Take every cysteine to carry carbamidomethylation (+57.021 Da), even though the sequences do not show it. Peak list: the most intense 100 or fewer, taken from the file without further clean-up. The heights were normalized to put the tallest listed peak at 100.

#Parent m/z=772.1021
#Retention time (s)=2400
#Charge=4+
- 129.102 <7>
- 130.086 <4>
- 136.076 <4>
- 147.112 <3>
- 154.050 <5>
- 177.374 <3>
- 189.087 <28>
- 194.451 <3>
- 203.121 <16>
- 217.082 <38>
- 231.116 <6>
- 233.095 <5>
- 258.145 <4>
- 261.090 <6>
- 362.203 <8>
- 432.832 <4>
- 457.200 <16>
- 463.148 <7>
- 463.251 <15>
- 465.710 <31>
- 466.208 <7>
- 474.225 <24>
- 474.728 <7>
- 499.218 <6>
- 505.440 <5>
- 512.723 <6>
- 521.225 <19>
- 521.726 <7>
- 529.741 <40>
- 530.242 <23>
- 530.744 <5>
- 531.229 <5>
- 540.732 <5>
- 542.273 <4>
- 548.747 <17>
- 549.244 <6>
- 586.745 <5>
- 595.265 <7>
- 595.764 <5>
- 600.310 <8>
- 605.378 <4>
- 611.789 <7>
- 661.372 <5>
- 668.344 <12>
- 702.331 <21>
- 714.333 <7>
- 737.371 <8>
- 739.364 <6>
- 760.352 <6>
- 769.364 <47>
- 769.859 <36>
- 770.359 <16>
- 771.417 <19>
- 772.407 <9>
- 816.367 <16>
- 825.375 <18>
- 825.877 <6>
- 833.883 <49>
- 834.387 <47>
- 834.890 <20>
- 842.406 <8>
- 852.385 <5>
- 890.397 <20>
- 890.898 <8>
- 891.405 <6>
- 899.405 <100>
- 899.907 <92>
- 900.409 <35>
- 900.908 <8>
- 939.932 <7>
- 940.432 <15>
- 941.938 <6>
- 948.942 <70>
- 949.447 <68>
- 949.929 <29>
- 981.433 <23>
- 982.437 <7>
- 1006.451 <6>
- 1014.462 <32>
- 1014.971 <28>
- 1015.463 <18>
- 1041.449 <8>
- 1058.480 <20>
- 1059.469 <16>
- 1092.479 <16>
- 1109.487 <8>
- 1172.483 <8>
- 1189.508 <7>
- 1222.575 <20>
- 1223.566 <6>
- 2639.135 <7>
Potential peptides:
1) SEEKLDNNQMVMESDILQEDHHTSQK (0.99)
Modified residues: none; Mass error: +0.9 ppm; Source protein: Telomere-associated protein RIF1 (RIF1, Q5UIP0); Position in protein: 2094-2119; Organism: Homo sapiens; Order not fixed by the main ion series: S1-E2, E3-K4, L5-D6, S14-D15, S24-Q25
Fragment matches: 129.102 = y1-H2O; 130.086 = y1-NH3; 147.112 = y1; 189.087 = a2; 203.121 = internal MV-CO; 217.082 = b2; 231.116 = internal MV; 233.095 = internal ME-CO; 258.145 = y2-NH3; 261.090 = internal ME; 362.203 = y3; 457.200 = b4-NH3; 463.148 = internal MESD; 463.251 = y4; 465.710 = b8^2; 466.208 = b8^2+i; 474.225 = b4; 521.225 = b9-NH3^2; 521.726 = b9-NH3^2+i; 529.741 = b9^2; 530.242 = b9^2+i; 530.744 = b9^2+2i; 586.745 = b10-NH3^2; 595.265 = b10^2; 595.764 = b10^2+i; 600.310 = y5; 611.789 = y10^2; 668.344 = y11^2; 702.331 = b6; 737.371 = y6; 760.352 = y13-H2O^2; 769.364 = y13^2; 769.859 = y13^2+i; 770.359 = y13^2+2i; 816.367 = b7; 825.375 = y14-NH3^2; 825.877 = y14-NH3^2+i; 833.883 = y14^2; 834.387 = y14^2+i; 834.890 = y14^2+2i; 852.385 = y7; 890.397 = y15-H2O^2; 890.898 = y15-H2O^2+i; 891.405 = y15-H2O^2+2i; 899.405 = y15^2; 899.907 = y15^2+i; 900.409 = y15^2+2i; 900.908 = y15^2+3i; 939.932 = y16-H2O^2; 940.432 = y16-NH3^2; 948.942 = y16^2; 949.447 = y16^2+i; 981.433 = y8; 982.437 = y8+i; 1014.462 = y17^2; 1014.971 = y17^2+i; 1041.449 = b9-NH3; 1058.480 = b9; 1092.479 = y9-NH3; 1109.487 = y9; 1172.483 = b10-NH3; 1189.508 = b10; 1222.575 = y10

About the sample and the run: The specimen is from Homo sapiens. Peptides were generated by digestion with trypsin. The experiment used HCD for fragmentation.